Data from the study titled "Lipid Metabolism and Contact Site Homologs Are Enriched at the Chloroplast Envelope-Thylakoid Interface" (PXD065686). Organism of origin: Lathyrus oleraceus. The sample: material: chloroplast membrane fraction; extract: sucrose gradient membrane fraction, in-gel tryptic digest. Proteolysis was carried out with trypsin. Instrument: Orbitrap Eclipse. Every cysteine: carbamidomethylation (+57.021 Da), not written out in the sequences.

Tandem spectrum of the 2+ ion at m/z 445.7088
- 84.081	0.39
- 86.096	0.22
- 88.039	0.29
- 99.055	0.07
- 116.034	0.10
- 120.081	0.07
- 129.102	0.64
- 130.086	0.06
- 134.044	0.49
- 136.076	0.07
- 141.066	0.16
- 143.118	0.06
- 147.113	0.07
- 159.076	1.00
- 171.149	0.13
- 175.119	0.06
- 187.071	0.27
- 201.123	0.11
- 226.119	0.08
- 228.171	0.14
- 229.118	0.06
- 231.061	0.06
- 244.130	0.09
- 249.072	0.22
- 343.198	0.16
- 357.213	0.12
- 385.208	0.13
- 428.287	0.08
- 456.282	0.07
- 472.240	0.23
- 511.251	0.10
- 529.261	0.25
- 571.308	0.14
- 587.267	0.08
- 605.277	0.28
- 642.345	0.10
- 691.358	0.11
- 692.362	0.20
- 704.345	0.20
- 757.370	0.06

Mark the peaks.
134.044 is y1, 249.072 is y2, 605.277 is y5, 704.345 is y6, 187.071 is b2, 529.261 is b5, 642.345 is b6, 757.370 is b7, 116.034 is y1-H2O, 231.061 is y2-H2O, 587.267 is y5-H2O, 511.251 is b5-H2O, 88.039 is a1, 159.076 is a2, 201.123 is int DI-CO, 228.171 is int VK, 229.118 is int DI, 244.130 is int KD, 343.198 is int VKD, 357.213 is int KDI, 456.282 is int VKDI, 472.240 is int KDID, 84.081 is Imm-K-NH3, 86.096 is Imm-L/I

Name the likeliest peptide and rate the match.
1. DAVKDIDD (0.99)